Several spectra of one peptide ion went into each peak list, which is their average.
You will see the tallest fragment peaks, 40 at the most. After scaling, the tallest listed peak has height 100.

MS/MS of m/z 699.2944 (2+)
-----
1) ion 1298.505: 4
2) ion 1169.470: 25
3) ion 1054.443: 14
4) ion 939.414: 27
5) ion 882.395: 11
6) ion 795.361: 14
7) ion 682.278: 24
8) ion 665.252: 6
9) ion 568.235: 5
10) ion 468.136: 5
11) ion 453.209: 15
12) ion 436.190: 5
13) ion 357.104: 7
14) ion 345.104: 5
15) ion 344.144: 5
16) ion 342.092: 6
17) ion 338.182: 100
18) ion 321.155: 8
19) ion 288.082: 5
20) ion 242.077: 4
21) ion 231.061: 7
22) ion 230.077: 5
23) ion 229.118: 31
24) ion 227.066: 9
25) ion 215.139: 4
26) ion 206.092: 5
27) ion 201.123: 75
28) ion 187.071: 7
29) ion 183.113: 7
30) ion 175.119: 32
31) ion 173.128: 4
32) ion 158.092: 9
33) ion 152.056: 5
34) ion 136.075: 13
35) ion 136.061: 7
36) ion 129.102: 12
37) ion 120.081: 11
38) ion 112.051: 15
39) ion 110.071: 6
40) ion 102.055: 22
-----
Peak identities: 175.119 = y1 | 338.182 = y2 | 453.209 = y3 | 568.235 = y4 | 682.278 = y5 | 795.361 = y6 | 882.395 = y7 | 939.414 = y8 | 1054.443 = y9 | 1169.470 = y10 | 1298.505 = y11 | 229.118 = b2 | 344.144 = b3 | 158.092 = y1-NH3 | 321.155 = y2-NH3 | 665.252 = y5-NH3 | 201.123 = a2 | 230.077 = ND internal | 231.061 = DD internal | 288.082 = DDG internal | 345.104 = NDD internal | 102.055 = E immonium | 136.075 = Y immonium
First choice: VEDDGSINDDYR
Posterior probability: 0.99
Modifications: none
Elemental formula: C56H84N16O26
Intensity explained: 80%

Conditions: Organism: Escherichia coli. Fragmentation was done with HCD.